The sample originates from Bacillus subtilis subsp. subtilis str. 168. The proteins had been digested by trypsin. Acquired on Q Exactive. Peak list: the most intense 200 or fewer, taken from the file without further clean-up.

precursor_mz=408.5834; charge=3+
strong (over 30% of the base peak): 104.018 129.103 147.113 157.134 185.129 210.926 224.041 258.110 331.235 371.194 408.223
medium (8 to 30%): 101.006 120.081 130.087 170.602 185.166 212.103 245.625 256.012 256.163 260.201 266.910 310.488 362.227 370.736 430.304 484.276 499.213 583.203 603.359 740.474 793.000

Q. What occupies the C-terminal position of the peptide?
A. Lysine, written K.

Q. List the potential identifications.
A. LAADIPNVVAIK
Confidence: high, 99%

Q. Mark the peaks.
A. 371.19 b4; 147.11 y1; 185.13 b2; 129.10 y1-H2O; 157.13 a2; 258.11 internal-AAD; 331.24 y3; 130.09 y1-NH3; 212.10 internal-PN; 484.28 b5; 430.30 y4; 362.23 y7-NH3++; 370.74 y7++; 740.47 y7; 256.16 b3; 260.20 y2

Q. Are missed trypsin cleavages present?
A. None were missed.

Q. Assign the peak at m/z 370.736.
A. You are looking at y7++ at m/z 370.736, which corresponds to the last 7 residues (PNVVAIK), charge 2+.

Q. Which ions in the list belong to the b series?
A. b2, b3, b4 and b5.

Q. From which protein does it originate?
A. 4-hydroxy-tetrahydrodipicolinate synthase (dapA, Q04796), residues 152 to 163.